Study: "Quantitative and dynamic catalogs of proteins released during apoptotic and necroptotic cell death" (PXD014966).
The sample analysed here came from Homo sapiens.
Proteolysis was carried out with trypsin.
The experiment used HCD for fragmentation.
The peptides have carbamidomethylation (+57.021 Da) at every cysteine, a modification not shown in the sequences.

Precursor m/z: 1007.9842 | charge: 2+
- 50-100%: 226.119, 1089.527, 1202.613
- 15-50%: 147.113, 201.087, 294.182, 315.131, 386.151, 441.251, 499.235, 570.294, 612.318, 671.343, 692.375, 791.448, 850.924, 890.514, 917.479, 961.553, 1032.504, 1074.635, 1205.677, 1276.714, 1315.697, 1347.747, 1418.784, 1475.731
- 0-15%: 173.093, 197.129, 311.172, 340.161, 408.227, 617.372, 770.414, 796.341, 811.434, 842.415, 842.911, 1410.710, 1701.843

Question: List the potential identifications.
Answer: AENPQCLLGDFVTEFFK - 0.99

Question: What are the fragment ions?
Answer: y1 147.113; a2 173.093; b2 201.087; int PQ 226.119; y2 294.182; b3 315.131; int NPQ 340.161; int PQC 386.151; y3 441.251; int PQCL 499.235; y4 570.294; int PQCLL 612.318; y5 671.343; y6 770.414; y14-NH3^2+ 842.415; y14-NH3^2+ isotope 842.911; y14^2+ 850.924; y7 917.479; y8 1032.504; y9 1089.527; y10 1202.613; y11 1315.697; y12 1475.731

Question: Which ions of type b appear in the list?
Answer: b2 and b3.

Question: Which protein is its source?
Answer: Rab3 GTPase-activating protein catalytic subunit (RAB3GAP1, Q15042), residues 317 to 333.

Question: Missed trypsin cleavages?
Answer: No, none.

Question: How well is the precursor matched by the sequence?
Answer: Calculated m/z 1007.9826 implies an error of +1.6 ppm.